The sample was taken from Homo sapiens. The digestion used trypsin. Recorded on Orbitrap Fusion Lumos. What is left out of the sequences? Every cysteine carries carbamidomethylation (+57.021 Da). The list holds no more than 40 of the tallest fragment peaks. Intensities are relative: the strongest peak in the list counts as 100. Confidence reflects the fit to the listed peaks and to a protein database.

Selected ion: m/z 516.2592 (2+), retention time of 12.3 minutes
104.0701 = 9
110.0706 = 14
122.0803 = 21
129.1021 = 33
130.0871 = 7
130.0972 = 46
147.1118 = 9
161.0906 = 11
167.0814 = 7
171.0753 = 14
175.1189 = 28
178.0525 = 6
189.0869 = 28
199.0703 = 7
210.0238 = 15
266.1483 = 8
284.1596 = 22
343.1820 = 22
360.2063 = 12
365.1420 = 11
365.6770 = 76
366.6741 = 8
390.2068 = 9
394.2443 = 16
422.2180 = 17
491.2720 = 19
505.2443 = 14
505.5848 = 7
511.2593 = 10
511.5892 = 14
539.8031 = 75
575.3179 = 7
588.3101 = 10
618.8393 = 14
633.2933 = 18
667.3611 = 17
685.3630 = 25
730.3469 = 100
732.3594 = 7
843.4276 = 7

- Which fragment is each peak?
  175.1189: y1 +R
390.2068: y3 +NT
633.2933: y5 +QD
730.3469: y6 +P
365.6770: y6²⁺
843.4276: y7 +L
422.2180: y7²⁺
189.0869: b2 +TS
171.0753: b2-H2O
284.1596: b3-H2O
161.0906: a2

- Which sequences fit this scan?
  #1 TSLPQDNTR 99%